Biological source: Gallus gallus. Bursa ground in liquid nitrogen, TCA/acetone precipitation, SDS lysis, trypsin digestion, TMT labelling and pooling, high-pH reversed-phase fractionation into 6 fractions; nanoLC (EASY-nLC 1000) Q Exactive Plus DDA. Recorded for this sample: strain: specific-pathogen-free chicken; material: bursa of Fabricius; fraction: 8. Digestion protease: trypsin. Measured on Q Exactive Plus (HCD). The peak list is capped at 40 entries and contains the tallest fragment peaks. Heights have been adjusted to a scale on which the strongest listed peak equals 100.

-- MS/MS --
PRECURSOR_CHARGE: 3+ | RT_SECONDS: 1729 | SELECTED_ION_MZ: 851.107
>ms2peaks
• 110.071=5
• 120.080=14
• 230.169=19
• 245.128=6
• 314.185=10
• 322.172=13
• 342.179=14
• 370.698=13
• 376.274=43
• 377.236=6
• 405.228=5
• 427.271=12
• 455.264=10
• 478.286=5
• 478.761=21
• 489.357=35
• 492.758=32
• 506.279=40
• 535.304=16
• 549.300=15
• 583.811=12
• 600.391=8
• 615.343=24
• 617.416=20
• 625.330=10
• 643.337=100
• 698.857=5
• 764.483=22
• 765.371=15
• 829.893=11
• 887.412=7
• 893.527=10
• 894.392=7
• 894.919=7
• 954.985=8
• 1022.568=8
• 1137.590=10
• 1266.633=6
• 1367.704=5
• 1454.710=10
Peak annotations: 376.274 = y1, 489.357 = y2, 617.416 = y3, 764.483 = y4, 893.527 = y5, 1022.568 = y6, 1137.590 = y7, 1266.633 = y8, 1454.710 = y10, 954.985 = y14(2+), 377.236 = b1, 506.279 = b2, 643.337 = b3, 322.172 = b3(2+), 370.698 = b4(2+), 492.758 = b6(2+), 549.300 = b7(2+), 765.371 = b11(2+), 829.893 = b12(2+), 600.391 = y3-NH3, 625.330 = b3-H2O, 583.811 = b8-H2O(2+), 698.857 = b10-H2O(2+), 478.286 = a2, 615.343 = a3, 245.128 = int. PF, 342.179 = int. PPF, 455.264 = int. PPFI, 110.071 = imm H, 120.080 = imm F, 230.169 = whole tag
Hits:
#1 [TMT6plex]-FEHPPFISTEDEEFQLK[TMT6plex] (99%)
Mods: a TMT 6/10/11-plex tag on the N-terminus and a TMT 6/10/11-plex tag on K17; Formula: C113[13C]8H177N23[15N]2O35; Calculated monoisotopic mass: 2550.3048 Da; Cleavages seen: 14 of 16; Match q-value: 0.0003; Source protein: Alpha-2-macroglobulin-like protein 1 (A2ML2, A0A8V0ZS34); Taxon: Gallus gallus; Precursor neutral mass: 2550.299 Da; Order not fixed by the main ion series: P5-F6, S8-T9